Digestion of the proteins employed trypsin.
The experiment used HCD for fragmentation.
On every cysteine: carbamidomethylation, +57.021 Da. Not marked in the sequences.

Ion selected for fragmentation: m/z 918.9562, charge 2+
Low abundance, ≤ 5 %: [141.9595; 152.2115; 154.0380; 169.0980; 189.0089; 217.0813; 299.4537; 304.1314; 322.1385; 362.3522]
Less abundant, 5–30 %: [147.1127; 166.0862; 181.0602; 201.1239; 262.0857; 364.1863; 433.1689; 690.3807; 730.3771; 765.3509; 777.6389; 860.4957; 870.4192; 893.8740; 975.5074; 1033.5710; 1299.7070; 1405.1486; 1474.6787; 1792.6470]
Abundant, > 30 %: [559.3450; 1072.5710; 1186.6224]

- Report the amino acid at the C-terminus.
  K = lysine.

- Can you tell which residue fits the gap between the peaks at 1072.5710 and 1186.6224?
  Peak-to-peak difference 114.0514; matches asparagine (N), residue mass 114.0429.

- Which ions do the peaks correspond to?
  1072.5710 y10, 559.3450 y5, 1186.6224 y11, 690.3807 y6, 1299.7070 y12, 860.4957 y8, 765.3509 b7, 975.5074 y9, 147.1127 y1, 433.1689 b4-H2O, 201.1239 internal SL, 322.1385 b3, 304.1314 b3-H2O, 217.0813 internal ES

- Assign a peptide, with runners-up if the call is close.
  YGTESLNPN(+0.98)GLMPTTLK (confidence 0.98)

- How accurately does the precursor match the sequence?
  Expected m/z 918.9560; deviation +0.2 ppm.

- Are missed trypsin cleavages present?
  No site was missed.